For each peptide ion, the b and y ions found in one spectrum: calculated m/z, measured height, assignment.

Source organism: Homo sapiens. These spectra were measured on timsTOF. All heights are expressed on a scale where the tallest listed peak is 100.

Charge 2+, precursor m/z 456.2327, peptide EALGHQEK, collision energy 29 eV
404.214 55 y3
541.273 100 y4
598.294 94 y5
636.310 53 b6
711.378 31 y6
782.416 45 y7

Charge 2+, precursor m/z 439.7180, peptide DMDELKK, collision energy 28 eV
247.075 9 b2
275.208 14 y2
362.102 20 b3
388.292 33 y3
491.144 20 b4
517.334 2 y4
604.228 7 b5
632.361 100 y5
732.323 6 b6
763.402 16 y6

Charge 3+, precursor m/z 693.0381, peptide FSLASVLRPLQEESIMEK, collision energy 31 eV
348.192 49 b3
407.196 18 y3
506.261 51 b5
602.300 49 y10^2
607.312 75 y5
680.350 52 y11^2
735.901 17 b13^2
736.355 26 y6
736.893 46 y12^2
786.427 47 y13^2
829.943 100 y14^2
865.461 72 y15^2
922.003 58 y16^2
965.519 53 y17^2
966.001 34 b17^2
1203.593 15 y10

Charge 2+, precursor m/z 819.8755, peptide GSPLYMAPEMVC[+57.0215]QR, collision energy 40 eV
303.178 100 y2
355.198 53 b4
518.261 96 b5
649.301 34 b6
720.339 57 b7
919.412 43 y7
990.450 38 y8
1121.490 56 y9
1176.543 46 b11

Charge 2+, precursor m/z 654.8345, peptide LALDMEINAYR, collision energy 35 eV
338.182 54 y2
409.219 32 y3
413.239 45 b4
523.262 98 y4
544.280 18 b5
636.346 77 y5
673.323 34 b6
765.389 100 y6
786.407 36 b7
896.429 52 y7
1011.456 82 y8
1124.541 21 y9
1195.578 19 y10

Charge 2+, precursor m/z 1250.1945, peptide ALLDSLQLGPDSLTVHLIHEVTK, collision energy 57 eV
298.213 100 b3
413.239 26 b4
500.271 70 b5
613.330 63 y5
613.356 64 b6
726.414 33 y6
741.414 44 b7
839.499 55 y7
854.498 87 b8
911.520 48 b9
976.557 63 y8
1123.599 12 b11
1176.674 26 y10
1210.631 21 b12

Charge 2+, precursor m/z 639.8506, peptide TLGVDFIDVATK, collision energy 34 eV
272.160 53 b3
533.293 80 y5
646.377 84 y6
746.408 73 b7
793.445 100 y7
908.472 71 y8
1007.541 51 y9
1064.562 31 y10
1177.646 66 y11

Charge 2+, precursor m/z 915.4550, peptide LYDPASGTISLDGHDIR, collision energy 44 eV
277.155 95 b2
288.203 69 y2
392.182 100 b3
540.289 8 y4
560.271 10 b5
597.310 54 y5
712.337 76 y6
805.373 35 b8
912.453 38 y8
1025.537 12 y9
1183.607 51 y11
1270.639 42 y12